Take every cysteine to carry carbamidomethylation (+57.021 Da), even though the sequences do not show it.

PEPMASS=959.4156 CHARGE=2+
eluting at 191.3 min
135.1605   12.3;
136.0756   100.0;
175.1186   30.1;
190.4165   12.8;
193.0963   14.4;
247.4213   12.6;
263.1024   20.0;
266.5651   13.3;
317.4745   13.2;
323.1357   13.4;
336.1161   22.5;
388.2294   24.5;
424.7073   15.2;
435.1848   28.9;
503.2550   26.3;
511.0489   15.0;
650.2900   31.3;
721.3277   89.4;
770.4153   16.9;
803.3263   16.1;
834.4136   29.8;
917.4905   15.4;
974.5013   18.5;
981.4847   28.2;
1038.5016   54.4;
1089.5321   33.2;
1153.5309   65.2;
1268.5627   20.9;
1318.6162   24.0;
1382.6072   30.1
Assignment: VGYDTNDN[Deamidated]GFLAM[Oxidation]DNVR
How sure: 99%
Mods: deamidation on N8 and oxidation on M13; Formula: C80H120N22O31S; Calculated mass: 1916.8211 Da; Intensity explained: 73%; Backbone bonds with an ion: 11 of 16; Precursor neutral mass: 1916.817 Da; Order taken from the database: V1-D4, N6-D7, N15-V16
Peaks accounted for: 175.1186 -> y1, 388.2294 -> y3, 503.2550 -> y4, 721.3277 -> y6, 834.4136 -> y7, 981.4847 -> y8, 1038.5016 -> y9, 1153.5309 -> y10, 1382.6072 -> y12, 435.1848 -> b4, 1268.5627 -> b12, 770.4153 -> y7-CH4SO, 974.5013 -> y9-CH4SO, 1089.5321 -> y10-CH4SO, 336.1161 -> internal-GYD, 136.0756 -> imm Y

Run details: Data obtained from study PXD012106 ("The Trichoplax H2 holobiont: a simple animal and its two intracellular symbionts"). The material is from Trichoplax sp. H2. FASP digestion of pooled Trichoplax (10 or 30 animals), 0.8-3 ug peptide, nanoLC 75 cm C18 column with 460 min gradient, Q Exactive Plus. Recorded for this sample: material: whole animals. Protein digestion was performed with trypsin. Fragmented by HCD.